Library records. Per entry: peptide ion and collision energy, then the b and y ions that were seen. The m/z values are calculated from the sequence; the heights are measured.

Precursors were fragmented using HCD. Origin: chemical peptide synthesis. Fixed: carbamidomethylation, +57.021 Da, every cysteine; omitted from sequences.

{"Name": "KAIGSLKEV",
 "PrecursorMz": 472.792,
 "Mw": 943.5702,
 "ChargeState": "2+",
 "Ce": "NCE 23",
 "x": [118.086, 200.139, 247.129, 313.223, 370.245, 375.224, 414.253, 457.277, 570.361, 575.340, 632.361, 698.456, 745.445, 816.483],
 "abundance": [25, 15, 17, 12, 6, 8, 100, 6, 27, 4, 27, 65, 40, 52],
 "assignment": ["y1", "b2", "y2", "b3", "b4", "y3", "b8 2+", "b5", "b6", "y5", "y6", "b7", "y7", "y8"]}

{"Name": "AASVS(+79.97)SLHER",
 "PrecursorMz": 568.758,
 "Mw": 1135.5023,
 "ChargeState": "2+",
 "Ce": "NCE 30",
 "x": [143.081, 175.119, 230.114, 304.162, 441.220, 497.721, 533.240, 554.305, 641.337, 808.335, 994.435],
 "abundance": [84, 100, 69, 43, 93, 63, 25, 50, 62, 94, 39],
 "assignment": ["b2", "y1", "b3", "y2", "y3", "y8 2+", "y9 2+", "y4", "y5", "y6", "y8"]}

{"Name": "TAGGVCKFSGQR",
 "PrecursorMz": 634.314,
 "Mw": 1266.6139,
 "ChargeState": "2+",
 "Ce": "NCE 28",
 "x": [173.092, 175.119, 287.135, 360.199, 386.203, 441.716, 447.231, 491.250, 519.761, 546.234, 548.272, 583.790, 594.299, 722.394, 821.397, 882.425, 981.493, 1038.515, 1093.510, 1095.536],
 "abundance": [10, 11, 17, 5, 11, 13, 13, 4, 20, 6, 100, 30, 29, 17, 6, 61, 7, 7, 4, 24],
 "assignment": ["b2", "y1", "b4", "y3", "b5", "y7 2+", "y4", "y8 2+", "y9 2+", "b6", "y10 2+", "y11 2+", "y5", "y6", "b8", "y7", "y8", "y9", "b11", "y10"]}

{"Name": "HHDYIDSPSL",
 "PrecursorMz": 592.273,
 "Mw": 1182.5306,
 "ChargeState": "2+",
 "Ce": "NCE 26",
 "x": [110.071, 132.102, 219.134, 275.125, 316.187, 390.152, 391.167, 403.219, 434.683, 483.209, 526.725, 553.215, 631.330, 666.299, 781.326, 868.358, 1052.443],
 "abundance": [2, 6, 8, 13, 93, 5, 5, 16, 20, 22, 15, 14, 1, 27, 38, 100, 14],
 "assignment": ["immonium H", "y1", "y2", "b2", "y3", "b3", "b6 2+", "y4", "b7 2+", "b8 2+", "b9 2+", "b4", "y6", "b5", "b6", "b7", "b9"]}

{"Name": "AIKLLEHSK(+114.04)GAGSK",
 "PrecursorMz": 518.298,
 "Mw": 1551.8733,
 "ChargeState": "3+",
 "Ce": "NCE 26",
 "x": [147.113, 185.128, 234.145, 291.166, 313.223, 374.701, 403.250, 419.225, 426.307, 443.230, 446.766, 507.752, 539.392, 564.294, 567.835, 620.836, 631.864, 660.375, 661.363, 668.434, 684.883, 703.891, 741.425, 748.395, 805.493, 885.454, 1014.496],
 "abundance": [3, 8, 1, 1, 2, 3, 6, 4, 5, 7, 2, 8, 2, 22, 3, 60, 2, 1, 3, 2, 100, 6, 2, 8, 1, 1, 1],
 "assignment": ["y1", "b2", "y2", "y3", "b3", "y7 2+", "b7 2+", "y5", "b4", "y8 2+", "b8 2+", "y9 2+", "b5", "y10 2+", "b9 2+", "y11 2+", "b11 2+", "b12 2+", "y6", "b6", "y12 2+", "b13 2+", "y13 2+", "y7", "b7", "y8", "y9"]}

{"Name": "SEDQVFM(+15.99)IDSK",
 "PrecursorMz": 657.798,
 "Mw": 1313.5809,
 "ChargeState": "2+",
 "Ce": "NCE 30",
 "x": [147.113, 217.082, 234.145, 332.109, 349.172, 378.683, 460.167, 462.256, 549.760, 559.236, 609.291, 706.304, 756.360, 853.340, 855.428, 983.487, 1098.514],
 "abundance": [9, 60, 24, 24, 19, 3, 24, 17, 1, 10, 25, 1, 100, 1, 45, 11, 33],
 "assignment": ["y1", "b2", "y2", "b3", "y3", "y6 2+", "b4", "y4", "y9 2+", "b5", "y5", "b6", "y6", "b7", "y7", "y8", "y9"]}

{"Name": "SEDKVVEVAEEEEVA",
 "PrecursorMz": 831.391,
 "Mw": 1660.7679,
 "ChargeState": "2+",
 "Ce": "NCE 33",
 "x": [189.123, 217.082, 318.166, 332.109, 443.729, 447.209, 460.204, 479.248, 543.769, 559.272, 608.291, 658.341, 672.812, 787.383, 886.452, 957.489, 1086.531, 1215.574, 1344.617, 1473.659],
 "abundance": [54, 16, 6, 11, 13, 3, 24, 21, 30, 73, 19, 87, 5, 73, 100, 67, 62, 35, 27, 31],
 "assignment": ["y2", "b2", "y3", "b3", "b8 2+", "y4", "b4", "b9 2+", "b10 2+", "b5", "b11 2+", "b6", "b12 2+", "b7", "b8", "b9", "b10", "b11", "b12", "b13"]}

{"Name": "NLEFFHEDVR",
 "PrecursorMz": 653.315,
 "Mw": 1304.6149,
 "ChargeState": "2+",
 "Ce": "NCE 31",
 "x": [175.119, 228.134, 274.187, 328.162, 357.177, 389.214, 401.696, 475.230, 504.245, 518.257, 539.751, 596.293, 651.314, 655.316, 788.373, 802.384, 917.415, 949.453, 1032.442, 1078.495],
 "abundance": [10, 42, 100, 5, 29, 5, 5, 9, 8, 6, 15, 11, 1, 39, 4, 43, 3, 60, 25, 52],
 "assignment": ["y1", "b2", "y2", "y5 2+", "b3", "y3", "y6 2+", "y7 2+", "b4", "y4", "y8 2+", "y9 2+", "b5", "y5", "b6", "y6", "b7", "y7", "b8", "y8"]}

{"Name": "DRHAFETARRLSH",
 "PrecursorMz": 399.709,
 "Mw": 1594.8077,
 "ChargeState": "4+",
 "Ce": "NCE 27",
 "x": [156.077, 205.101, 240.619, 243.109, 272.135, 280.831, 314.154, 372.868, 378.675, 396.548, 409.194, 414.215, 420.744, 442.234, 480.231, 480.920, 485.265, 558.799, 594.318, 627.300, 756.342],
 "abundance": [18, 47, 16, 2, 22, 7, 7, 11, 7, 44, 84, 4, 20, 13, 31, 18, 82, 100, 44, 2, 2],
 "assignment": ["y1", "b3 2+", "b4 2+", "y2", "b2", "y7 3+", "b5 2+", "y9 3+", "b6 2+", "y10 3+", "b3", "b10 3+", "y7 2+", "y11 3+", "b4", "b12 3+", "y8 2+", "y9 2+", "y10 2+", "b5", "b6"]}

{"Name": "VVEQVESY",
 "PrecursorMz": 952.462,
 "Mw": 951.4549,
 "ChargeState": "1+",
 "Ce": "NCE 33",
 "x": [182.081, 199.144, 269.113, 328.187, 398.156, 456.245, 555.314, 625.283, 684.356],
 "abundance": [12, 74, 21, 51, 3, 100, 31, 2, 3],
 "assignment": ["y1", "b2", "y2", "b3", "y3", "b4", "b5", "y5", "b6"]}

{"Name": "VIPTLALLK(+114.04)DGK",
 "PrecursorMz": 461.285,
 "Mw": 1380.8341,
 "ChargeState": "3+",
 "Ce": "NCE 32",
 "x": [147.113, 204.134, 213.160, 319.161, 337.695, 486.298, 536.822, 561.299, 585.348, 595.381, 618.372, 674.383, 787.467, 858.504, 971.588, 1072.636],
 "abundance": [8, 37, 53, 42, 7, 4, 2, 100, 55, 7, 2, 85, 71, 91, 85, 53],
 "assignment": ["y1", "y2", "b2", "y3", "y5 2+", "y8 2+", "y9 2+", "y4", "y10 2+", "b6", "b11 2+", "y5", "y6", "y7", "y8", "y9"]}